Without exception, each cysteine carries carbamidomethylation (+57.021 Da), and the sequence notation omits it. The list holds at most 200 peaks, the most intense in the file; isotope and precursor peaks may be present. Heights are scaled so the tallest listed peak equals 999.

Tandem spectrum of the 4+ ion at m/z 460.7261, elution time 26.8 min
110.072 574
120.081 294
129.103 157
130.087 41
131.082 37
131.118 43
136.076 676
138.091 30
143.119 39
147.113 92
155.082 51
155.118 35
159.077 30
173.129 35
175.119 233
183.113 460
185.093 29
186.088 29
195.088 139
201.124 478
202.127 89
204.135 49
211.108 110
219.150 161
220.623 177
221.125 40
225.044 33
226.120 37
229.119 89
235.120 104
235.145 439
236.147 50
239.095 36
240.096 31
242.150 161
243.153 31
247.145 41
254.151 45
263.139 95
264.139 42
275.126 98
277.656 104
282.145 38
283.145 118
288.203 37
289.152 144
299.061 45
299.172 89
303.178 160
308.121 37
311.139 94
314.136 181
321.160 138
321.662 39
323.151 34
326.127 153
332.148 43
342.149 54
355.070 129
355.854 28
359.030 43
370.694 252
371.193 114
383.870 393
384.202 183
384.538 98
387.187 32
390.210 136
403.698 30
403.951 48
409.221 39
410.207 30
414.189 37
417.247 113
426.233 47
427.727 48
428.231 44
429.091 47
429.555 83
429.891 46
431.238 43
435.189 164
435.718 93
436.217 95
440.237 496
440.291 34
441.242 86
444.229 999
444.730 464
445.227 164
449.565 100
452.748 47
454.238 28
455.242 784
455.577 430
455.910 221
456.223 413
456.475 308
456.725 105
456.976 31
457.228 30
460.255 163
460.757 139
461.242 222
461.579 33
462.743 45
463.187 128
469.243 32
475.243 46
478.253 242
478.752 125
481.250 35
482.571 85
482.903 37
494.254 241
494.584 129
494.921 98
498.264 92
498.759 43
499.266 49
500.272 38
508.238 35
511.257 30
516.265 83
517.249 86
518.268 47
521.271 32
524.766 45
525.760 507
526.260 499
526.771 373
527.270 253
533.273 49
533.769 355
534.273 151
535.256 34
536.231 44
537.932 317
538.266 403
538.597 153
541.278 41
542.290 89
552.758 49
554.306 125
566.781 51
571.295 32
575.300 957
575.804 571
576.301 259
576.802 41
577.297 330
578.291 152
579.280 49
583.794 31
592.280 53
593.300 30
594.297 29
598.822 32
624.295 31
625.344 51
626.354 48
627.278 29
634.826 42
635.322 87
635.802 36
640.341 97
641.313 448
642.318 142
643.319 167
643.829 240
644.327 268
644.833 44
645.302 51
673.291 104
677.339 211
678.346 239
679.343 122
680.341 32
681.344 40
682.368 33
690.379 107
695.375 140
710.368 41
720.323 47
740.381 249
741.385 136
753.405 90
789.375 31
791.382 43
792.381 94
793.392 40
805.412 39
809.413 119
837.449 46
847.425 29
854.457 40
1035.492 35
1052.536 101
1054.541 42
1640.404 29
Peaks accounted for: 175.119 [y1+ +R] | 303.178 [y2+ +Q] | 440.237 [y3+ +H] | 220.623 [y3++] | 577.297 [y4+ +H] | 289.152 [y4++] | 690.379 [y5+ +L] | 837.449 [y6+ +F] | 462.743 [y7++ +S] | 498.264 [y8++ +A] | 1052.536 [y9+ +G] | 526.771 [y9++] | 575.300 [y10++ +P] | 383.870 [y10+++] | 643.829 [y11++ +H] | 429.555 [y11+++] | 475.243 [y12+++ +H] | 494.254 [y13+++ +G] | 537.932 [y14+++ +M] | 403.698 [y14++++] | 229.119 [b2+ +EV] | 454.238 [y7-NH3++] | 518.268 [y9-NH3++] | 566.781 [y10-NH3++] | 634.826 [y11-H2O++] | 635.322 [y11-NH3++] | 211.108 [b2-H2O+] | 342.149 [b3-H2O+] | 536.231 [b5-H2O+] | 673.291 [b6-H2O+] | 414.189 [b8-H2O++] | 201.124 [a2+] | 456.223 [precursor-H2O++++] | 456.475 [precursor-NH3++++] | 226.120 [int(PGA)] | 326.127 [int(MGH)] | 332.148 [int(GHH)] | 463.187 [int(MGHH)] | 516.265 [int(LHHQ)] | 110.072 [imm. H] | 120.081 [imm. F] | 202.127 [a2+ 13C] | 221.125 [y3++ 13C] | 384.202 [y10+++ 13C] | 384.538 [y10+++ 13C2] | 403.951 [y14++++ 13C] | 429.891 [y11+++ 13C] | 441.242 [y3+ 13C] | 456.725 [precursor-NH3++++ 13C] | 456.976 [precursor-NH3++++ 13C2] | 457.228 [precursor-NH3++++ 13C3] | 494.584 [y13+++ 13C] | 494.921 [y13+++ 13C2] | 527.270 [y9++ 13C] | 538.266 [y14+++ 13C] | 538.597 [y14+++ 13C2] | 575.804 [y10++ 13C] | 576.301 [y10++ 13C2] | 576.802 [y10++ 13C3] | 644.327 [y11++ 13C] | 644.833 [y11++ 13C2]
Best candidate: EVMGHHPGASFLHHQR, high, 99%
Chemical formula: C80H118N28O21S
Theoretical neutral mass: 1838.8747 Da
Error: +0.3 ppm
Explained intensity: 41%
Taxon: Homo sapiens
Observed mass: 1838.875 Da
Residues the ladder does not order: E1-V2

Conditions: The sample under study is from Homo sapiens. Fragmentation mode: HCD.